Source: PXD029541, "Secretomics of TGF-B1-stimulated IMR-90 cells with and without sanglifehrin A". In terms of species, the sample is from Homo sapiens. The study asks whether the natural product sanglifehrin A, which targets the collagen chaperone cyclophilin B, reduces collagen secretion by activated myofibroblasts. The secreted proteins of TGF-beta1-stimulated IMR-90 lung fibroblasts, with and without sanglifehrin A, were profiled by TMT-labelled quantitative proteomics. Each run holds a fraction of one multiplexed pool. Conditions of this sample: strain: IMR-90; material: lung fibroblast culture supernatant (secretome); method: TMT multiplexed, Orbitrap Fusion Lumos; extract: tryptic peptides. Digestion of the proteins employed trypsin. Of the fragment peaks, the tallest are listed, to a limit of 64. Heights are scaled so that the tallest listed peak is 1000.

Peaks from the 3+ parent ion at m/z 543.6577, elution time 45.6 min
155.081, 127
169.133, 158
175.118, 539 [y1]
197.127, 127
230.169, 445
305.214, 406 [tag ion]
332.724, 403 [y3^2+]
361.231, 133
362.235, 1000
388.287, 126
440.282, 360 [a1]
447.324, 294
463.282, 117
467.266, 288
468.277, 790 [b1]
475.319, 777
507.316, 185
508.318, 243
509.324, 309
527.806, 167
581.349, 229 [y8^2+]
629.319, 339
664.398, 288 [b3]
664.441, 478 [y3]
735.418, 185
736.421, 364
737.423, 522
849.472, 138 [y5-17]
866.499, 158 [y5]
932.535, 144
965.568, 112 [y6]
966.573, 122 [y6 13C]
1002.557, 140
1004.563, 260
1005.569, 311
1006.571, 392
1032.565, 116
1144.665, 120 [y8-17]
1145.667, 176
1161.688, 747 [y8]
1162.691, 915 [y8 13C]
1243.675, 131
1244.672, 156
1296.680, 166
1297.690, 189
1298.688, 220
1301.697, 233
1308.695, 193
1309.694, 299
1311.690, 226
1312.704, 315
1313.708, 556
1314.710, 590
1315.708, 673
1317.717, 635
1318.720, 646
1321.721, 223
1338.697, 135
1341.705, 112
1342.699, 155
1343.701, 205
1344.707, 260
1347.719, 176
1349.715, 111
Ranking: {"[TMTpro]-YPVVSDGK[TMTpro]R": "98%"}
Chemical formula: C61[13C]14H123N15[15N]4O20 | Calculated monoisotopic mass: 1627.9543 Da | Error: -1.8 ppm | Explained intensity: 29% | Bonds covered: 5 of 8 | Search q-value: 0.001 | From protein: Procollagen-lysine,2-oxoglutarate 5-dioxygenase 1 (PLOD1, Q02809) | Protein's organism: Homo sapiens | Neutral mass: 1627.951 Da | Residues whose order the peaks leave open: P2-V3, S5-D6, G7-K8